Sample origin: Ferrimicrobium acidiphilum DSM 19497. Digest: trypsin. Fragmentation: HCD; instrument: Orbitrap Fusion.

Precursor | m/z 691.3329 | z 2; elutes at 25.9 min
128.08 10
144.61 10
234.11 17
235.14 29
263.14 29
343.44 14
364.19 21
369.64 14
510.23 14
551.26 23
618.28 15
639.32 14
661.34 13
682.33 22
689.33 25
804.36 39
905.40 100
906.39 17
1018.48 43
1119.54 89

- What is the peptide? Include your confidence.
  1) VYTLTDAGRGEAE (confidence 0.99)

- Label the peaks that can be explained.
  235.14 -> a2; 263.14 -> b2; 364.19 -> b3; 551.26 -> y11-H2O(2+); 618.28 -> y6; 682.33 -> parent-H2O(2+); 689.33 -> y7; 804.36 -> y8; 905.40 -> y9; 1018.48 -> y10; 1119.54 -> y11

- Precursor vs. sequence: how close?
  The theoretical value, m/z 691.3333, yields a relative error of -0.6 ppm.

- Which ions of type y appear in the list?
  y6, y7, y8, y9, y10 and y11.

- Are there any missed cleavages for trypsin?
  After R9; 1 in total.